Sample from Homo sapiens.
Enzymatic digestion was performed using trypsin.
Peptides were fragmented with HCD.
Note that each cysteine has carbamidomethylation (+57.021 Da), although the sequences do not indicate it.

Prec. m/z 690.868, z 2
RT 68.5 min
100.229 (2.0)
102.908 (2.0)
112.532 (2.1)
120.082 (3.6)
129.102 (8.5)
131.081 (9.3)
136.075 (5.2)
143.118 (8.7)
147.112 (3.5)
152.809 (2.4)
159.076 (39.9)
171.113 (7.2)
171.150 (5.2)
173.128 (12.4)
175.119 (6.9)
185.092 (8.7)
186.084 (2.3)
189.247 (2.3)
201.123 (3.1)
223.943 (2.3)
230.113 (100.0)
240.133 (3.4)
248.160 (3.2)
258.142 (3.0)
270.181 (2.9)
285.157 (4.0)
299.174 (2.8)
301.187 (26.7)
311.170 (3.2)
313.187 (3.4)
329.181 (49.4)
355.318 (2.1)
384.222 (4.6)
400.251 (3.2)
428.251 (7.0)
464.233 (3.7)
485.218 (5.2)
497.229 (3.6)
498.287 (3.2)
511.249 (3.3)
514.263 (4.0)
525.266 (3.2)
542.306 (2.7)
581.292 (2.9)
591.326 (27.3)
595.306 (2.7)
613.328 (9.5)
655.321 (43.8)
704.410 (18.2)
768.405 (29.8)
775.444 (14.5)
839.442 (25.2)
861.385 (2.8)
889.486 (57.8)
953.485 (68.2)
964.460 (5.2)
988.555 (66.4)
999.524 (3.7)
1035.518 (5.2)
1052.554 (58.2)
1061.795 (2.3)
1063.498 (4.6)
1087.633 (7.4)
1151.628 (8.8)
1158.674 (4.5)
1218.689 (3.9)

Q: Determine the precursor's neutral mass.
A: The expression (m/z − 1.00728) × 2 evaluates to 1379.721 Da.

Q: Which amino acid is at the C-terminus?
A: Arginine (R).

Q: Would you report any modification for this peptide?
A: Yes. Modification list: oxidation on M12.

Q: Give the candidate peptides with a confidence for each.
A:
- SAAVVNAIGLYM(+15.99)R 0.99

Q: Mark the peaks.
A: y(1) +R 175.119; y(3) +YM(+15.99) 485.218; y(5) +GL 655.321; y(6) +I 768.405; y(7) +A 839.442; y(8) +N 953.485; y(9) +V 1052.554; y(10) +V 1151.628; b(2) +SA 159.076; b(3) +A 230.113; b(4) +V 329.181; b(5) +V 428.251; b(7) +NA 613.328; y(5)-CH4SO 591.326; y(6)-CH4SO 704.410; y(7)-CH4SO 775.444; y(8)-CH4SO 889.486; y(9)-CH4SO 988.555; y(9)-NH3 1035.518; b(4)-H2O 311.170; b(6)-NH3 525.266; a(2) 131.081; a(4) 301.187; int(AV-CO) 143.118; int(AV) 171.113; int(AVV) 270.181; int(VNA) 285.157; int(VVN) 313.187; int(AVVN) 384.222; Y immonium 136.075

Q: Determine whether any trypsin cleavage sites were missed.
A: It has none.

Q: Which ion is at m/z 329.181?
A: The identity of the m/z 329.181 peak is b(4): the first 4 residues (SAAV), charge 1+.

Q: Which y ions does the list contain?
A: y1, y3, y5, y6, y7, y8, y9 and y10.

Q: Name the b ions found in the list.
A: b2, b3, b4, b5 and b7.